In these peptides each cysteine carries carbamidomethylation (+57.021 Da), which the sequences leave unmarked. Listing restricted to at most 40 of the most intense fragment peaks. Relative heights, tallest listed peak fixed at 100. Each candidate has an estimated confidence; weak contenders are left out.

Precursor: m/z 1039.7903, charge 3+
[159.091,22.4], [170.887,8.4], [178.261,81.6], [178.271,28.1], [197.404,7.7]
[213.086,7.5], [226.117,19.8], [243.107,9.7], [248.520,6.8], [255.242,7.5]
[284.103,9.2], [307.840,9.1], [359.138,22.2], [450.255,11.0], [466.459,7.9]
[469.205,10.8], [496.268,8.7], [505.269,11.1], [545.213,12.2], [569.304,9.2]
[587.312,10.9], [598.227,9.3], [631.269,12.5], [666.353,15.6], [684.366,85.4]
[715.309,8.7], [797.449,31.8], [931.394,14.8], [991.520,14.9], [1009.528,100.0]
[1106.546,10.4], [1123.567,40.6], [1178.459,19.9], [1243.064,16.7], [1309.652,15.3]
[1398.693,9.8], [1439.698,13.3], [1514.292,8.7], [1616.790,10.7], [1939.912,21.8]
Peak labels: y4 at 450.255 | y5 +H at 587.312 | y6 +P at 684.366 | y7 +L at 797.449 | y9 +PD at 1009.528 | y9(2+) at 505.269 | y10 +N at 1123.567 | y11 +W at 1309.652 | y16 at 1939.912 | b11 at 1178.459 | y5-H2O at 569.304 | y6-H2O at 666.353 | y9-H2O at 991.520 | y10-NH3 at 1106.546 | b6-H2O at 469.205 | int. PD at 213.086 | int. PQ at 226.117 | int. PM[+15.9949]N at 359.138 | int. PM[+15.9949]NW at 545.213 | int. PQFEE at 631.269 | Imm-W at 159.091
Top hit: STSGPGM[+15.9949]PM[+15.9949]NWPQFEEWNPDLPHTTTK - fairly high
Formula: C137H197N35O45S2 | Theoretical neutral mass: 3116.3644 Da | Precursor error: -4.9 ppm | Bonds covered: 8 of 26 | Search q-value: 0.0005 | From protein: Protein kinase C and casein kinase substrate in neurons protein 1 (PACSIN1, A0A096NHL6) | Residues: 289-315 | Observed mass: 3116.349 Da | Order not fixed by the main ion series: S1-W11, P12-E16, P19-D20, T24-K27

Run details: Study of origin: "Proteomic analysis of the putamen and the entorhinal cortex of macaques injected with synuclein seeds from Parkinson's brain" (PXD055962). The sample: organism: Papio (baboon). Proteins were digested with trypsin. The spectra come from Orbitrap Fusion Lumos, and fragmentation was by HCD.